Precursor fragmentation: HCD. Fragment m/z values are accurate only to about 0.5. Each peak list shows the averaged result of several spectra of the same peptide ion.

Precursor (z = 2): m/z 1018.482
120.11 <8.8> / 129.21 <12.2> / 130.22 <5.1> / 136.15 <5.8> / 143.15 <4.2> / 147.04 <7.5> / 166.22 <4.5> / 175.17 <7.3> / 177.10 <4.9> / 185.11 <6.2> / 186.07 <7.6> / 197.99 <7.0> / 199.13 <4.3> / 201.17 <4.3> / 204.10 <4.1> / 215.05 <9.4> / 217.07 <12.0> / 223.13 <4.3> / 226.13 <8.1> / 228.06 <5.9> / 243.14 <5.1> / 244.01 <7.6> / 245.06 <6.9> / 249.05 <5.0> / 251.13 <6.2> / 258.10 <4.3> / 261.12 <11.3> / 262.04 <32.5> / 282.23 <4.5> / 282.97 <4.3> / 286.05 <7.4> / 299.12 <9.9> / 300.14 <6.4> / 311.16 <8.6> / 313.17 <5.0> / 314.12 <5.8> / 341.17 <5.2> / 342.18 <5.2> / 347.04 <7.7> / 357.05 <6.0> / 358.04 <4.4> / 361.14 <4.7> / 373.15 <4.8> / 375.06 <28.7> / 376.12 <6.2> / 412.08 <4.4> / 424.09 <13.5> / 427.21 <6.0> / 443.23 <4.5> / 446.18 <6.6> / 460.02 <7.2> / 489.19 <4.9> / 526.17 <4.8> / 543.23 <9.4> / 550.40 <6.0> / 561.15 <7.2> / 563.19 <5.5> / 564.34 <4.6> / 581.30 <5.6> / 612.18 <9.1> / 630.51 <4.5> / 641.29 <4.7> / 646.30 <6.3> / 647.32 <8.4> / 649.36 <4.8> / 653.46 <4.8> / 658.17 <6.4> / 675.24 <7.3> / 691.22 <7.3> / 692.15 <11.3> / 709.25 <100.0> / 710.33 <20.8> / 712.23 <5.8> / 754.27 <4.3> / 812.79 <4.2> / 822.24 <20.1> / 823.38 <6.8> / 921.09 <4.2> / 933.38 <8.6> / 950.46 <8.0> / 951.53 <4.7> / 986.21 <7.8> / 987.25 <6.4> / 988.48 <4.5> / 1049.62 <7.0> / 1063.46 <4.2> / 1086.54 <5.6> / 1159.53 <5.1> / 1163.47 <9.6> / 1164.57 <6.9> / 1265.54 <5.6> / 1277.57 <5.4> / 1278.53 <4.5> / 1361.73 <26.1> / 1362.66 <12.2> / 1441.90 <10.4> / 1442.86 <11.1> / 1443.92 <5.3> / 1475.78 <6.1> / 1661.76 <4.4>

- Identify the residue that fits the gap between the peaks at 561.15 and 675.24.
  They sit 114.09 apart, and that matches asparagine (N) (residue mass 114.04).

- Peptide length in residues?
  18 residues in total.

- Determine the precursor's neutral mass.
  Computed: 2034.949 Da. Method: (m/z − 1.00728) × 2.

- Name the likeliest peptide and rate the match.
  M(ox)NIADNPTNVQLPGMYNK (0.99)

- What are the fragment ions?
  120.11 -> a1+, 147.04 -> y1+, 243.14 -> y2-H2O+, 261.12 -> y2+, 262.04 -> b2+, 347.04 -> a3+, 357.05 -> b3-H2O+, 375.06 -> b3+, 376.12 -> b3+ M+1, 424.09 -> y3+, 446.18 -> b4+, 543.23 -> b5-H2O+, 561.15 -> b5+, 612.18 -> y5+, 647.32 -> a6+, 658.17 -> b6-NH3+, 675.24 -> b6+, 691.22 -> y6-H2O+, 692.15 -> y6-NH3+, 709.25 -> y6+, 710.33 -> y6+ M+1, 754.27 -> b7-H2O+, 822.24 -> y7+, 823.38 -> y7+ M+1, 933.38 -> y8-NH3+, 950.46 -> y8+, 951.53 -> y8+ M+1, 1086.54 -> b10+, 1163.47 -> y10+, 1164.57 -> y10+ M+1, 1361.73 -> y12+, 1362.66 -> y12+ M+1, 1475.78 -> y13+, 1661.76 -> y15+

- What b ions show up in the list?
  b2, b3, b4, b5, b6 and b10.

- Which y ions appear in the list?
  y1, y2, y3, y5, y6, y7, y8, y10, y12, y13 and y15.

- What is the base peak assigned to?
  The signal at m/z 709.25 corresponds to y6+, namely the last 6 residues (PGMYNK), charge 1+.